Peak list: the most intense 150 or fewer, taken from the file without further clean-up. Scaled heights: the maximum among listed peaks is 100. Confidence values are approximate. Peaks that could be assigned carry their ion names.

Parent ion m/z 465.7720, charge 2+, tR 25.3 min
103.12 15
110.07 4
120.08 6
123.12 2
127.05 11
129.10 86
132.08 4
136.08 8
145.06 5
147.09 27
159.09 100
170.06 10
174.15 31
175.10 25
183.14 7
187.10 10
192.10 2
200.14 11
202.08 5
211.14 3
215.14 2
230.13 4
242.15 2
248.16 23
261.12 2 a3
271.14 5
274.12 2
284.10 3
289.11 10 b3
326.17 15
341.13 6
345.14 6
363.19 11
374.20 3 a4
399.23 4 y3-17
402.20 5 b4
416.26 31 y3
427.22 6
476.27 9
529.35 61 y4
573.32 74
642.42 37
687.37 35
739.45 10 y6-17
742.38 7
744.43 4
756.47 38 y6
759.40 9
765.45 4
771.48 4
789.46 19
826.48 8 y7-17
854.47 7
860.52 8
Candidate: SSNLLQLR
Probability correct: 95%
Formula: C39H71N13O13
Monoisotopic mass: 929.5294 Da
Precursor mass error: +0.0 ppm
Bonds covered: 4 of 7
Stretches of unproven order: Q6-R8

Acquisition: The peptides come from proteins digested with trypsin.